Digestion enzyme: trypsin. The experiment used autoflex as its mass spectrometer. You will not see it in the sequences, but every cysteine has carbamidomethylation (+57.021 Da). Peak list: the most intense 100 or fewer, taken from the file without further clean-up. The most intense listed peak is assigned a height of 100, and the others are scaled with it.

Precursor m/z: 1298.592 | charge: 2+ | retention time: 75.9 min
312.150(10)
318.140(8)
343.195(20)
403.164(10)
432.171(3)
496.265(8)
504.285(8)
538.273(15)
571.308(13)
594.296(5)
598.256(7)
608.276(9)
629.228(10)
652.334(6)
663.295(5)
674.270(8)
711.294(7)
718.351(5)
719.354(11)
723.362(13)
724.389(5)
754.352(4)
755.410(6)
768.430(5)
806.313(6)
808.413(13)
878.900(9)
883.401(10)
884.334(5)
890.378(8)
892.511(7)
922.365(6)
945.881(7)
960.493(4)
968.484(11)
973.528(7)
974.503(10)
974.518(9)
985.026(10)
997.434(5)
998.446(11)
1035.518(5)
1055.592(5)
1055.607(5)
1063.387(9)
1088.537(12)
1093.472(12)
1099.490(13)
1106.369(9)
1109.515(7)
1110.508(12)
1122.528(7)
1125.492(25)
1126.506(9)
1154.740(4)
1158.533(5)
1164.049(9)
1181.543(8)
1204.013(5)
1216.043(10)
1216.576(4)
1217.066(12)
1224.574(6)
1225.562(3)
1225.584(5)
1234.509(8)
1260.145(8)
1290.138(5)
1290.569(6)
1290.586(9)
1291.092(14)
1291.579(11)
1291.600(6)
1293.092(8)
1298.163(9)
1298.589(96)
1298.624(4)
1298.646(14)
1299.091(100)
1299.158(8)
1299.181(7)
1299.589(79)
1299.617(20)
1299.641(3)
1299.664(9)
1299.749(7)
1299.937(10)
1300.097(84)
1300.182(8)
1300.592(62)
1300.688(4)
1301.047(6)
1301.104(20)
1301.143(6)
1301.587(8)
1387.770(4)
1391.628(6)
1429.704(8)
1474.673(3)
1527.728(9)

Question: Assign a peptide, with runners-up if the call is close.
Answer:
1) FSTFDRDQDLFVQNCAALSSGAF, probability 0.98

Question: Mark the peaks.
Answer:
318.140: b3-H2O
598.256: b5
652.334: y7
723.362: y8
754.352: b6
883.401: y9
997.434: b8
1099.490: b19-H2O++
1122.528: y20-NH3++
1125.492: y11
1181.543: y21++
1216.043: b22++
1224.574: y12
1225.562: b10
1225.584: y12 13C
1298.589: precursor++
1299.091: precursor++ 13C
1299.589: precursor++ 13C2